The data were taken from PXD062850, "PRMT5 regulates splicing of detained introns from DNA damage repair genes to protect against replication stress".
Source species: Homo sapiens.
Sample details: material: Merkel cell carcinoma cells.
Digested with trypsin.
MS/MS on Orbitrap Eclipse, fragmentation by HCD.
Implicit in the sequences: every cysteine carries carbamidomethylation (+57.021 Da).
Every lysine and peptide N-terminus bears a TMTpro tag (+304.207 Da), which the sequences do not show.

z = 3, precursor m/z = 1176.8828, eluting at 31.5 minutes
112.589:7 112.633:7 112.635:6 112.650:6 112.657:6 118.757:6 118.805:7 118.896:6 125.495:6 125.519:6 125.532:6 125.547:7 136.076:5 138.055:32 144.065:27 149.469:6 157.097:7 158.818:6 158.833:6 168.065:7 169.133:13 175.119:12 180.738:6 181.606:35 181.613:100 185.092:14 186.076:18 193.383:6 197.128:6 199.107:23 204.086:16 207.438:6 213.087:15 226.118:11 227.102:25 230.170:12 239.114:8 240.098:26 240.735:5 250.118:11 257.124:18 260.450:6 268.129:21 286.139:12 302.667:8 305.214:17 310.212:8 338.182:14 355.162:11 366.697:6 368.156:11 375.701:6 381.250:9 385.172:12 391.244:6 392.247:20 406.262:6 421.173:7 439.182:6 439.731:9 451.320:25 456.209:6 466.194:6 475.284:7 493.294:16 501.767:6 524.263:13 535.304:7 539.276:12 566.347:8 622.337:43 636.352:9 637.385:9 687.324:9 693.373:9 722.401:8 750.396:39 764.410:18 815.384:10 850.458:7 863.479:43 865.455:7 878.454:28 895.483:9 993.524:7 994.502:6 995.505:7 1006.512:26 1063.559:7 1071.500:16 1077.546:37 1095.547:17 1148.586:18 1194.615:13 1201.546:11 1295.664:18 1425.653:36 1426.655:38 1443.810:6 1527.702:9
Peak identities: b3 (622.34), b4 (750.40), y10 isotope (1426.66), b7 (1077.55), y10 (1425.65), b5 (878.45), b6 (1006.51), internal-PST-H2O (268.13), b1 (392.25), b8 (1148.59), whole tag (305.21), b2 (493.29), y7 (1071.50), y2 (338.18), y3 (524.26), internal-PST (286.14), y1 (175.12), internal-PQE (355.16), y5 (815.38), y4 (687.32), a4 (722.40), internal-STMT (421.17), a5 (850.46), b2-H2O (475.28), internal-PEPD (439.18), internal-TPQE (456.21), Imm-Y (136.08)
Candidate: STEQQQAAPEPDPSTMTPQEQQQYWYR
Confidence in the match: very strong, 99%
Mods: only the fixed ones; Molecular formula: C146[13C]7H227N39[15N]2O53S; Intensity explained: 35%; Bond coverage: 15 of 26; Protein match: YLP motif-containing protein 1 (YLPM1, P49750); Protein positions: 273-299; Organism: Homo sapiens; Order not fixed by the main ion series: P9-T17, P18-E20